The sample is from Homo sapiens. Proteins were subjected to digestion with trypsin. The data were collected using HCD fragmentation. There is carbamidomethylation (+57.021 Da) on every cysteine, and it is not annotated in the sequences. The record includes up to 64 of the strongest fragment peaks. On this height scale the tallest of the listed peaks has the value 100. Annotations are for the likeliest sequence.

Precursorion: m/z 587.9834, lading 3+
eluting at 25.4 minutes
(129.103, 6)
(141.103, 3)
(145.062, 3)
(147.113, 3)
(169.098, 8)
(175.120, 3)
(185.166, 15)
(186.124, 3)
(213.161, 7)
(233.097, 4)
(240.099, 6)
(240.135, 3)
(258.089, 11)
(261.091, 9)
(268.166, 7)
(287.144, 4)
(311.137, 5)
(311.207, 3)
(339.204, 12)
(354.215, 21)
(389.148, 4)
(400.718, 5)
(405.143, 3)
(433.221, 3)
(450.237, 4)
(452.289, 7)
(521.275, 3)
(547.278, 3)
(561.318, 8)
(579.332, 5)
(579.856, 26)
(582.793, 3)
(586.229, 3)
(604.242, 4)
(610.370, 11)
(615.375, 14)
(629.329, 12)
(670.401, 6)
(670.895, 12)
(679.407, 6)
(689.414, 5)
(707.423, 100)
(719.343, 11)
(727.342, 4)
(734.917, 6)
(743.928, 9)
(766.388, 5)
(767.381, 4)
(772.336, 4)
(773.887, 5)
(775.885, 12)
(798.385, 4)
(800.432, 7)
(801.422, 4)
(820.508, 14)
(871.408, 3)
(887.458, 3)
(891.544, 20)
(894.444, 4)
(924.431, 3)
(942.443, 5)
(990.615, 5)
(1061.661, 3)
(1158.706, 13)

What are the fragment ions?
147.113 = y1 +K, 610.370 = y5, 707.423 = y6 +P, 354.215 = y6^2, 820.508 = y7 +L, 891.544 = y8 +A, 990.615 = y9 +V, 1061.661 = y10 +A, 1158.706 = y11 +P, 579.856 = y11^2, 615.375 = y12^2 +A, 679.407 = y13^2 +Q, 743.928 = y14^2 +E, 145.062 = b2 +GS, 405.143 = b4 +ME, 604.242 = b6 +QA, 772.336 = b8 +PA, 871.408 = b9 +V, 942.443 = b10 +A, 129.103 = y1-18, 689.414 = y6-18, 670.401 = y13-18^2, 670.895 = y13-17^2, 734.917 = y14-18^2, 258.089 = b3-18, 586.229 = b6-18, 924.431 = b10-18, 141.103 = internal AP-28, 169.098 = internal AP, 233.097 = internal ME-28, 240.135 = internal APA, 261.091 = internal ME, 268.166 = internal PAV, 339.204 = internal APAV, 389.148 = internal MEQ, 433.221 = internal PPTH, 452.289 = internal PAVAL, 561.318 = internal PPTHK

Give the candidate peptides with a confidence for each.
GSMEQAPAVALPPTHKK
Confidence: firm
Also possible: none

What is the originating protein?
RelA-associated inhibitor (PPP1R13L, Q8WUF5), residues 525 to 541.

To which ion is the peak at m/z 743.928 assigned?
The identity of the m/z 743.928 peak is y14^2: the last 14 residues (EQAPAVALPPTHKK), charge 2+.